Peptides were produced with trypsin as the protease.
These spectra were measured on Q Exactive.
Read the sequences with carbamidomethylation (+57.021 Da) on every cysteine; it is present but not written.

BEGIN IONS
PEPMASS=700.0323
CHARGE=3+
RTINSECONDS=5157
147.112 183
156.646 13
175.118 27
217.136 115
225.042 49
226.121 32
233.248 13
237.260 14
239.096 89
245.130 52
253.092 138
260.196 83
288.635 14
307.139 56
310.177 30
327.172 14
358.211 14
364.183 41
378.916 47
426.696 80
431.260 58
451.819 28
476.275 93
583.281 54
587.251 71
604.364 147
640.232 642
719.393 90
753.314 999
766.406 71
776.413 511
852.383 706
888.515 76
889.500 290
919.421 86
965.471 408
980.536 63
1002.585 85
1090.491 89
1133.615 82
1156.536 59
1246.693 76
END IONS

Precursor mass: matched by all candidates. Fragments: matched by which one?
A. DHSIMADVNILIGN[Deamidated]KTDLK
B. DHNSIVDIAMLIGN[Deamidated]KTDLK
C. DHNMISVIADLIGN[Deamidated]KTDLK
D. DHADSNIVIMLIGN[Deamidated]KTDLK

DHADSNIVIMLIGN[Deamidated]KTDLK (D). Matched b and y ions: 9 for A, 11 for B, 9 for C and 16 for D.

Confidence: very likely, 95%
Peak labels:
| m/z | ion |
|---|---|
| 753.314 | b7 |
| 852.383 | b8 |
| 640.232 | b6 |
| 776.413 | y7 |
| 965.471 | b9 |
| 889.500 | y8 |
| 147.112 | y1 |
| 604.364 | y5 |
| 253.092 | b2 |
| 217.136 | internal IM-CO |
| 476.275 | y4 |
| 719.393 | y6 |
| 1002.585 | y9 |
| 260.196 | y2 |
| 1133.615 | y10 |
| 426.696 | b8^2 |
| 1246.693 | y11 |
| 245.130 | internal IM |